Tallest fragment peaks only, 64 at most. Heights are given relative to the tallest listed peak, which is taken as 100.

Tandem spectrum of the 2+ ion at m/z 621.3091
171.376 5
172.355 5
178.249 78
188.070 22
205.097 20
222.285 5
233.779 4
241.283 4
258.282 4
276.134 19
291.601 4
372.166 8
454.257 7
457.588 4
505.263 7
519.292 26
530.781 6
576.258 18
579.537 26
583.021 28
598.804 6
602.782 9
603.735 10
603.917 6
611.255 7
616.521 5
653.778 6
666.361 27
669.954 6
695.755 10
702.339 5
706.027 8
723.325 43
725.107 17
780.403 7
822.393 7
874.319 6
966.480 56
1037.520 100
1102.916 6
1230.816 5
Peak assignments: 205.097 y1; 276.134 y2; 576.258 y5; 723.325 y6; 822.393 y7; 519.292 b4; 666.361 b5; 780.403 b7; 966.480 b8; 1037.520 b9; 372.166 int(GGWA)
Interpretation: KQYVFGGWAW
Estimated probability: 0.99
Runners-up: n/a
Elemental formula: C63H80N14O13 | Calculated monoisotopic mass: 1240.6029 Da | Explained intensity: 51% | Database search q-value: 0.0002 | Source protein: Flotillin-2 (FLOT2, Q14254) | Organism: Homo sapiens | Observed mass: 1240.604 Da | Order not shown by the fragments: K1-Y3

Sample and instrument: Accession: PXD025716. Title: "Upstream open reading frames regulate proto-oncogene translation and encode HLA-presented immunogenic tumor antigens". Sample from Homo sapiens. Proteolytic digestion was not part of the sample preparation. Fragmentation method: CID.